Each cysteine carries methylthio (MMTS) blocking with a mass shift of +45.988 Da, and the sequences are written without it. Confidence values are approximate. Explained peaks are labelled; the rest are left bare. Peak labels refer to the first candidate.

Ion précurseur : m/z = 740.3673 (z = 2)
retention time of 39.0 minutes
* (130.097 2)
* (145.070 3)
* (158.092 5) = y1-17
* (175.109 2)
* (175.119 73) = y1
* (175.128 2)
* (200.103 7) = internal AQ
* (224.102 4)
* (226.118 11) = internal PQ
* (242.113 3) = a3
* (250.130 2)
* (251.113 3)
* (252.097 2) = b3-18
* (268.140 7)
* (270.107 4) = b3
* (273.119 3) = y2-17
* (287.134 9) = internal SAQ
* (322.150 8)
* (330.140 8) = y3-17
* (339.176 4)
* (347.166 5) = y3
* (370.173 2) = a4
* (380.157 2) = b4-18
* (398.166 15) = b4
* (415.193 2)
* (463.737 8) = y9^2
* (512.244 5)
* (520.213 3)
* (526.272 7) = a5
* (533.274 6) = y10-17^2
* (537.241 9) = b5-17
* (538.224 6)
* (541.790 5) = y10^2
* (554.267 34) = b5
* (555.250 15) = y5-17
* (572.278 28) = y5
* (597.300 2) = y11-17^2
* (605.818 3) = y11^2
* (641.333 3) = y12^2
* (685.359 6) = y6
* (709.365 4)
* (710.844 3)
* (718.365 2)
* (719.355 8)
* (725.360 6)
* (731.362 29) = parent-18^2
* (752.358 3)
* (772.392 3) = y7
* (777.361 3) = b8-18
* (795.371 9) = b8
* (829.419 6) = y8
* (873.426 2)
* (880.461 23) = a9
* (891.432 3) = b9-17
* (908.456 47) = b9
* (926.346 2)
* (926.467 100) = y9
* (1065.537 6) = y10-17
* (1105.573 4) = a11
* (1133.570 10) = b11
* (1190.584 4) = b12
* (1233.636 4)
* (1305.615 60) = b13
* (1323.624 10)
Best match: (-17.03)-QSAQRPGSLPQGDR
Estimated probability: 0.99
Modifications: cyclisation to pyroglutamate on the N-terminus; Formula: C60H98N22O22; Theoretical neutral mass: 1478.7226 Da; Mass error: -1.7 ppm; Explained intensity: 86%; Cleavages seen: 11 of 13; Observed mass: 1478.720 Da; Residues the ladder does not order: Q1-S2, P10-Q11

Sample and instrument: Material from Marchantia polymorpha was analysed. The peptides result from digestion with trypsin. Instrument: Orbitrap Exploris 480; fragmentation: HCD.